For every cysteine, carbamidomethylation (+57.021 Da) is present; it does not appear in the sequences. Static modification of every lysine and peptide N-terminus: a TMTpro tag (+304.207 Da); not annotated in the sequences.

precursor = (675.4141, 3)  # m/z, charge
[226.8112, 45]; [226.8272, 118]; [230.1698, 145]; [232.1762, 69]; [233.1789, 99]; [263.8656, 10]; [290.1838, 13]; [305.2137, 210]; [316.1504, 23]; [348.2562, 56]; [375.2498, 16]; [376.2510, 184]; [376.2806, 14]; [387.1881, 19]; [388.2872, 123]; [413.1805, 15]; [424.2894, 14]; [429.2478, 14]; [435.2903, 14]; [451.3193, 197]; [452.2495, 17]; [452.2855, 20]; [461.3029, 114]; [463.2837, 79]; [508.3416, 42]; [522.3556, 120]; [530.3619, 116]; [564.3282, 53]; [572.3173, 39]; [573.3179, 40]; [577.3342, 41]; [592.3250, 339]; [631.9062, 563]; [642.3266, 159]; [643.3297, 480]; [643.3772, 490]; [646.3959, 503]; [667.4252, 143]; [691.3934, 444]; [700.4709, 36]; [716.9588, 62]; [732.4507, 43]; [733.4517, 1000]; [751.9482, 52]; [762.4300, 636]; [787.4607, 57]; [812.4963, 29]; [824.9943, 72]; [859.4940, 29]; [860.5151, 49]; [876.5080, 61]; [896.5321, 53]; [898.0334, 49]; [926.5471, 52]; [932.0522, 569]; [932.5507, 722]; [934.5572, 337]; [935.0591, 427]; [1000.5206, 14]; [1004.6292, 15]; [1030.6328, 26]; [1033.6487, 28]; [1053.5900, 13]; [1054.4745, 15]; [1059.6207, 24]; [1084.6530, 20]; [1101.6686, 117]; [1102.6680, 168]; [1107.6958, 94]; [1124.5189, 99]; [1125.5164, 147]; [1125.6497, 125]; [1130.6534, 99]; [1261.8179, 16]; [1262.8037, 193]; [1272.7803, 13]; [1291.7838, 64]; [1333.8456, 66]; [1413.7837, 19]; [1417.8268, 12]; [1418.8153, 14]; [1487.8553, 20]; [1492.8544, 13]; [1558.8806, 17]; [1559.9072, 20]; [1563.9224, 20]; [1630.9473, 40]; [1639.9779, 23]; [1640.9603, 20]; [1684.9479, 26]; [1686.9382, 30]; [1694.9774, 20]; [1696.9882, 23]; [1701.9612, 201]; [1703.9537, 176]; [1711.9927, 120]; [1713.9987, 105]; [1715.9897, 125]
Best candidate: ASEVAPKPNAK (prob. 0.99)
Molecular formula: C72[13C]21H157N17[15N]6O25
Calculated monoisotopic mass: 2023.2248 Da
Precursor mass error: -2.1 ppm
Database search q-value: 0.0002
Order not fixed by the main ion series: P6-K7, P8-N9
Peaks accounted for: y1 = 451.32; y2 = 522.36; y4 = 733.45; y6 = 1262.80; y6²⁺ = 631.91; y7 = 1333.85; y7²⁺ = 667.43; y8²⁺ = 716.96; y10²⁺ = 824.99; b1 = 376.25; b2 = 463.28; b3 = 592.33; b4 = 691.39; b5 = 762.43; b7 = 1291.78; b7²⁺ = 646.40; b9²⁺ = 751.95; b10²⁺ = 787.46; a1 = 348.26; a2 = 435.29; a3 = 564.33; int SEV = 316.15; int SEVA = 387.19; int PK = 530.36; int VAPK = 700.47; int PKPNA = 812.50; whole tag = 305.21

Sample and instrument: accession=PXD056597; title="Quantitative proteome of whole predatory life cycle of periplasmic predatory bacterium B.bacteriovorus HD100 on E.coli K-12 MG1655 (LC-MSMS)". Sampled organism(s): Bdellovibrio bacteriovorus HD100. The sample: strain: HD100 and K-12 MG1655; material: cell pellet; genotype: wild type; medium: Ca/HEPES buffer. The protease here was trypsin. The mass spectrometer was Orbitrap Fusion Lumos.